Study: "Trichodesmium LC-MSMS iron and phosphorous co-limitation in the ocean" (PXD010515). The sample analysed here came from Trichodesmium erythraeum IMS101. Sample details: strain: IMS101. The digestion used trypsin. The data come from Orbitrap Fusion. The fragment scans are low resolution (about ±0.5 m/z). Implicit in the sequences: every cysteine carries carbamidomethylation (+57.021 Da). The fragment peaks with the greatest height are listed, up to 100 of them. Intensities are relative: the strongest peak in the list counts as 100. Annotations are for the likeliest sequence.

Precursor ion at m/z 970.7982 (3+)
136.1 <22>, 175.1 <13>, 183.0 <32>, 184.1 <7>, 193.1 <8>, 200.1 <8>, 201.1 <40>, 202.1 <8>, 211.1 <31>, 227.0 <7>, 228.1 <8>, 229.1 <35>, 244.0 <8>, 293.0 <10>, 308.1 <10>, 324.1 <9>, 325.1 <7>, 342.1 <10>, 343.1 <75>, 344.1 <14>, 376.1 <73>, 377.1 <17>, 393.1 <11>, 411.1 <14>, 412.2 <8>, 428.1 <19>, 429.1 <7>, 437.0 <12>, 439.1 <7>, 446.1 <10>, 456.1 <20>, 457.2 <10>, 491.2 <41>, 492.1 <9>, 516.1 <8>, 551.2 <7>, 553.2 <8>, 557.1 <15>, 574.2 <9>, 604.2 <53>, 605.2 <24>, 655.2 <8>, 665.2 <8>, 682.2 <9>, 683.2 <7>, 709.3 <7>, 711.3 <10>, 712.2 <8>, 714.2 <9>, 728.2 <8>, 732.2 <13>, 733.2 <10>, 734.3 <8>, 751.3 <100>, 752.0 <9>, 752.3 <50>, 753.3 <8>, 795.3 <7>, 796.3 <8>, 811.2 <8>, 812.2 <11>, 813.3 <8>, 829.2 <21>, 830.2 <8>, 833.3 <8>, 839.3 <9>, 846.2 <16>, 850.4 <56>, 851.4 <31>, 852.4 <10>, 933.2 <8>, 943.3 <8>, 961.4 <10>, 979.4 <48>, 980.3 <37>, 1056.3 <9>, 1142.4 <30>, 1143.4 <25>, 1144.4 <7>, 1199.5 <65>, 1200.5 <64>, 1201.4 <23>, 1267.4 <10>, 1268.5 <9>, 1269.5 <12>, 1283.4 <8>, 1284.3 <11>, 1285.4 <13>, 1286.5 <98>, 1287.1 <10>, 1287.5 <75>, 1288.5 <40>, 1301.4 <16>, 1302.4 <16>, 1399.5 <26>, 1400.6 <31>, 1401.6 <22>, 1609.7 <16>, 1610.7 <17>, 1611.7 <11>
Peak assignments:
* 136.1 = imm. Y
* 175.1 = y1
* 201.1 = a2
* 211.1 = b2-H2O
* 229.1 = b2
* 343.1 = b3
* 376.1 = y3
* 377.1 = y3+i
* 439.1 = b4-NH3
* 456.1 = b4
* 491.2 = y4
* 492.1 = y4+i
* 553.2 = b5-NH3
* 604.2 = y5
* 605.2 = y5+i
* 711.3 = b7-NH3
* 728.2 = b7
* 751.3 = y6
* 796.3 = y14-H2O²⁺
* 833.3 = y7-NH3
* 839.3 = b8-NH3
* 850.4 = y7
* 851.4 = y7+i
* 961.4 = y8-H2O or y17-H2O²⁺
* 979.4 = y8
* 980.3 = y8+i
* 1142.4 = y9 or y20²⁺
* 1199.5 = y10
* 1269.5 = y11-NH3
* 1283.4 = b12-H2O
* 1286.5 = y11
* 1301.4 = b12
* 1302.4 = b12+i
* 1399.5 = y12
* 1609.7 = y14
* 1610.7 = y14+i
Possible identities:
* DLNINGTQDSNEPIISGYEVFLDSNR (near certain, 99%)
PTMs: none | Chemical formula: C124H192N34O47 | Monoisotopic mass: 2909.3679 Da | Error: +1.7 ppm | Matched intensity: 55% | Bonds covered: 15 of 25 | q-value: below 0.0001